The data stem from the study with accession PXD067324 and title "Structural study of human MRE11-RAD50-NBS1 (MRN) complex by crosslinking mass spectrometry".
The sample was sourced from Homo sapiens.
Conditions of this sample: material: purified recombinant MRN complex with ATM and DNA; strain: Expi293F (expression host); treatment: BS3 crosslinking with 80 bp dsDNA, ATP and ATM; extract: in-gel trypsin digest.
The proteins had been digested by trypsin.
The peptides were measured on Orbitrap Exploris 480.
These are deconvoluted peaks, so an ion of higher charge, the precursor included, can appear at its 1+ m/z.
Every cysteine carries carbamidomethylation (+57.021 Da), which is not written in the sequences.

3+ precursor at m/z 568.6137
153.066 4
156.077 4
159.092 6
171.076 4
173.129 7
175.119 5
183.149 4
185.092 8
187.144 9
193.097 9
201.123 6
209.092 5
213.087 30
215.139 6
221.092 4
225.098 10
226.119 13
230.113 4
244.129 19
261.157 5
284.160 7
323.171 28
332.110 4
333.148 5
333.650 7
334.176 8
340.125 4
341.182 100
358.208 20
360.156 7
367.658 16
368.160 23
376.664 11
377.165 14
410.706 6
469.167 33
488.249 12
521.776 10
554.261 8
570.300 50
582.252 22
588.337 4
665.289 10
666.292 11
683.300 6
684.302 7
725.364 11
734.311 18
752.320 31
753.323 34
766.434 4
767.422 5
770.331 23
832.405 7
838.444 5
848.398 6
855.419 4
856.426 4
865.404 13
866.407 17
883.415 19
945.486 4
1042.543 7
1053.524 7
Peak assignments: no assignments
Call: no confident match